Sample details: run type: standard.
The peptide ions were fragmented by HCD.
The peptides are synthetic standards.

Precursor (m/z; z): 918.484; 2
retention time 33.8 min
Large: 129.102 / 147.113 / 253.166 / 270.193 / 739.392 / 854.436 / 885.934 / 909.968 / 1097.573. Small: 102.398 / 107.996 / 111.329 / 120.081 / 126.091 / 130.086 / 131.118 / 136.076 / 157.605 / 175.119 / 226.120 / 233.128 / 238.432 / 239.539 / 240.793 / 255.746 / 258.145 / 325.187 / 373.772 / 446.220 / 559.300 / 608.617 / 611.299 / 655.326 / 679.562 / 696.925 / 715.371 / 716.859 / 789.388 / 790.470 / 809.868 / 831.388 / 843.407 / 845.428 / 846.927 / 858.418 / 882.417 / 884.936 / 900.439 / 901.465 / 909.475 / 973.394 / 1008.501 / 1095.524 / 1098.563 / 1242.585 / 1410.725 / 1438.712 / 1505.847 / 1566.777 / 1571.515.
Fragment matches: 129.102 (y1-H2O) | 1097.573 (b10) | 253.166 (b2-NH3) | 909.968 (precursor-NH3^2+) | 270.193 (b2) | 147.113 (y1) | 739.392 (y5) | 1566.777 (y13) | 226.120 (internal PQ) | 845.428 (b14^2+) | 1008.501 (y8) | 136.076 (immonium Y) | 1242.585 (y10) | 130.086 (y1-NH3) | 1095.524 (y9) | 909.475 (precursor-H2O^2+) | 446.220 (y3-NH3) | 325.187 (internal PQV) | 120.081 (immonium F) | 559.300 (y4-NH3)
Potential peptides:
1. LRPQVFSPGDYIC(cam)RK - secure, 99%
Modifications: carbamidomethylation on C13 | Elemental formula: C82H130N24O22S | Theoretical neutral mass: 1834.9512 Da | Observed mass: 1834.953 Da | Residues the ladder does not order: L1-R2, P3-V5, P8-D10, Y11-R14